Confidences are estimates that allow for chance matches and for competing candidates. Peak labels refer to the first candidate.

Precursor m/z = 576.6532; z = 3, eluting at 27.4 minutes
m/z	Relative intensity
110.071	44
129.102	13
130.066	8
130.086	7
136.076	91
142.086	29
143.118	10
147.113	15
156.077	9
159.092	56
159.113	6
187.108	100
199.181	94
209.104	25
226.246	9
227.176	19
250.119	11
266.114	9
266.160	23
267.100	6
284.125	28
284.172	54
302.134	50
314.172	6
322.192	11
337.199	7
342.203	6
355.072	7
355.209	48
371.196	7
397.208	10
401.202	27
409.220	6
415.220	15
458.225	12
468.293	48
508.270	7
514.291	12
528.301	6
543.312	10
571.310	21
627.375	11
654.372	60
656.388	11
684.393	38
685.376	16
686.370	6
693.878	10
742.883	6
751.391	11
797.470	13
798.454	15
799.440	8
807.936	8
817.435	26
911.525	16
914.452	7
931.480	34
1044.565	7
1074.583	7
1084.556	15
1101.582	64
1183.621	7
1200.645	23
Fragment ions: y1 = 147.113, y2 = 284.172, y3 = 355.209, y4 = 468.293, y5 = 654.372, y6 = 817.435, y6²⁺ = 409.220, y7 = 931.480, y8 = 1044.565, y9 = 1101.582, y10 = 1200.645, y11²⁺ = 693.878, y12²⁺ = 751.391, y13²⁺ = 807.936, b2 = 227.176, b3 = 342.203, b4 = 528.301, b5 = 627.375, b6 = 684.393, b7 = 797.470, b8 = 911.525, b9 = 1074.583, y1-H2O = 129.102, y1-NH3 = 130.086, y2-H2O = 266.160, y3-H2O = 337.199, y7-NH3 = 914.452, y9-NH3 = 1084.556, y10-NH3 = 1183.621, y11-NH3²⁺ = 685.376, y12-NH3²⁺ = 742.883, a2 = 199.181, internal AH = 209.104, internal DK(+58.01) = 302.134, internal DK(+58.01)V = 401.202, internal LDK(+58.01) = 415.220, internal DK(+58.01)VG = 458.225, internal WLAH = 508.270, internal LDK(+58.01)V = 514.291, imm H = 110.071, imm Y = 136.076, imm W = 159.092
Matches:
#1 ILDK(+58.01)VGINYWLAHK - fair, 75%
Precursor neutral mass: 1726.938 Da

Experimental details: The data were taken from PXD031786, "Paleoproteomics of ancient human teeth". The sample was sourced from Homo sapiens. Sample details: material: ancient tooth. For digestion, trypsin was used. Acquisition was done on Orbitrap Exploris 480.